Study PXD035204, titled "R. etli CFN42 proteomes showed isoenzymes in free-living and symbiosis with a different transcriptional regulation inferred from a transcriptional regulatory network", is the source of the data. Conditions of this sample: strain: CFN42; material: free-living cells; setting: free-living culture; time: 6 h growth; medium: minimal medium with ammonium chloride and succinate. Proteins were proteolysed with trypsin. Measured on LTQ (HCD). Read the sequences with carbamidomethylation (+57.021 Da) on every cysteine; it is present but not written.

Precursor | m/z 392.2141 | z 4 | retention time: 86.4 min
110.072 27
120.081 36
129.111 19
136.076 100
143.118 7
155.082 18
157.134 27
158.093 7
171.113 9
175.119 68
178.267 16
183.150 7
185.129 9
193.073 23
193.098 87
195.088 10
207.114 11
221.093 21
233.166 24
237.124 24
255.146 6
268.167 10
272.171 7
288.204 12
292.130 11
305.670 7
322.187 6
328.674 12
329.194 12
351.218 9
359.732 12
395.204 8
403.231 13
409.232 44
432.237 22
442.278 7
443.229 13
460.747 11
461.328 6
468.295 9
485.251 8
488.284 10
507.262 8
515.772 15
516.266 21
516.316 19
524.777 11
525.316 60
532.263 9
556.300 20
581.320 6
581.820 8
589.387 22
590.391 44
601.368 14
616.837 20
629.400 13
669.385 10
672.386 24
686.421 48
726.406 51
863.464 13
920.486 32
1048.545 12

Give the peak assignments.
{"immonium H": 110.072, "immonium F": 120.081, "immonium Y": 136.076, "a2": 143.118, "int(AI-CO)": 157.134, "y1-NH3": 158.093, "b2": 171.113, "y1": 175.119, "int(AI)": 185.129, "int(GY-CO)": 193.098, "int(GH)": 195.088, "int(GY)": 221.093, "int(GYA)": 292.130, "y3": 409.232, "y7^2+": 432.237, "y8^2+": 460.747, "y9-NH3^2+": 516.266, "y9^2+": 524.777, "y4": 556.300, "y10^2+": 581.320, "y10^2+ isotope": 581.820, "y11^2+": 616.837, "y5": 669.385, "y6": 726.406, "y7": 863.464, "y8": 920.486, "y9": 1048.545}

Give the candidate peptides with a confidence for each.
1) IGYAIQGHGLFPHR (99%)

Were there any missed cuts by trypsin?
Count: 0.

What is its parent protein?
Probable proline/glycine betaine ABC transporter, ATP-binding protein (RHE_CH00483, Q2KCY2), residues 79 to 92.